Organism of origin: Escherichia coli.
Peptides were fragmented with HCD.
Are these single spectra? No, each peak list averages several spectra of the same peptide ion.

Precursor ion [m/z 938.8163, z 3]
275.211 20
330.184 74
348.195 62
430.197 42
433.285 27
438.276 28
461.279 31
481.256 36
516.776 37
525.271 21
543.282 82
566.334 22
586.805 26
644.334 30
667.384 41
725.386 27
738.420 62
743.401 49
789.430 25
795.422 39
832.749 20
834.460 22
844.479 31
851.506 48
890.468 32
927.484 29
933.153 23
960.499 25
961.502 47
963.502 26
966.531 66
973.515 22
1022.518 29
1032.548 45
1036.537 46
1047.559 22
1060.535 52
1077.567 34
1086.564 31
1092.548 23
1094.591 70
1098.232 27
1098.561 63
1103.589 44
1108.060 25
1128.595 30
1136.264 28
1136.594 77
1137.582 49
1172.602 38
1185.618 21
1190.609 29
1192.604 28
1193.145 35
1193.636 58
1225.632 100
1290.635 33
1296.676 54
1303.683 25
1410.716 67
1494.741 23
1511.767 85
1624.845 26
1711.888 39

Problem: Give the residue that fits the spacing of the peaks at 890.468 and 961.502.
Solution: With a residue mass of 71.037, alanine (A) matches the gap of 71.034.

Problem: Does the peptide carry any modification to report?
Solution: Negative.

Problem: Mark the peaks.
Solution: y2 +KK at 275.21 | y3 +Y at 438.28 | y4 +Q at 566.33 | y5 +T at 667.38 | y6 +A at 738.42 | y7 +I at 851.51 | y8 +D at 966.53 | y9 +Q at 1094.59 | y10 +M at 1225.63 | y11 +A at 1296.68 | y12 +N at 1410.72 | y13 +T at 1511.77 | y14 +L at 1624.85 | y15 +S at 1711.89 | y17 2+ +AA at 927.48 | y19 2+ +FA at 1036.54 | y21 2+ +TV at 1136.59 | y22 2+ +I at 1193.15 | b4 at 430.20 | b5 +I at 543.28 | b6 +T at 644.33 | b7 +V at 743.40 | b8 +F at 890.47 | b9 +A at 961.50 | b9 2+ at 481.26 | b10 +A at 1032.55 | b10 2+ at 516.78 | b11 +A at 1103.59 | b12 +S at 1190.61 | b13 +L at 1303.68 | b16 2+ +TNA at 795.42 | y9-NH3 at 1077.57 | y13-NH3 at 1494.74 | b5-H2O at 525.27 | b7-H2O at 725.39 | b11-NH3 at 1086.56 | b12-H2O at 1172.60 | b12-H2O 2+ at 586.81 | parent-NH3 3+ at 933.15 | internal-TVF-H2O at 330.18 | internal-TVF at 348.20 | internal-ITVF at 461.28 | y22 2+ isotope at 1193.64

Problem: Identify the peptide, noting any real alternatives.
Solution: DEGKITVFAAASLTNAMQDIATQYKK (0.99)